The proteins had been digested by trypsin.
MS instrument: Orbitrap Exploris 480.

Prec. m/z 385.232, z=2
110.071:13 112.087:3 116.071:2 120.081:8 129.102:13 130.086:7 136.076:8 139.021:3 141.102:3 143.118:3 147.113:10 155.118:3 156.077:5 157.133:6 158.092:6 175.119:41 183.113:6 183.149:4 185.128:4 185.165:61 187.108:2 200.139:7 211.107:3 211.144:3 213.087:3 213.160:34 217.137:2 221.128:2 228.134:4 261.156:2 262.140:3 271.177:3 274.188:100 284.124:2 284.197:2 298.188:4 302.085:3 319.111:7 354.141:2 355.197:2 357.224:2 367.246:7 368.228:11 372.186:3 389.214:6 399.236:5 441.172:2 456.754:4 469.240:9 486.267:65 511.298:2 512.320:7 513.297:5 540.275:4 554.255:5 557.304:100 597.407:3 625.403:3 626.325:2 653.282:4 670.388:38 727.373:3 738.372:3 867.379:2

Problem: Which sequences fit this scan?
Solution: VLAPDVR
Confidence: confident

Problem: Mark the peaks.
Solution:
* 112.09 = imm. R-17
* 157.13 = internal LA-28
* 158.09 = y1-17
* 175.12 = y1
* 185.13 = internal LA
* 185.17 = a2
* 213.09 = internal PD
* 213.16 = b2
* 274.19 = y2
* 284.12 = internal APD
* 284.20 = b3
* 372.19 = y3-17
* 389.21 = y3
* 469.24 = y4-17
* 486.27 = y4
* 540.28 = y5-17
* 557.30 = y5
* 670.39 = y6

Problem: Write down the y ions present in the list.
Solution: y1, y2, y3, y4, y5 and y6.

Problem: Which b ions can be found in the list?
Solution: b2 and b3.

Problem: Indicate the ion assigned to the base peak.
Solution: For m/z 274.188, the assignment is y2: the last 2 residues (VR), charge 1+.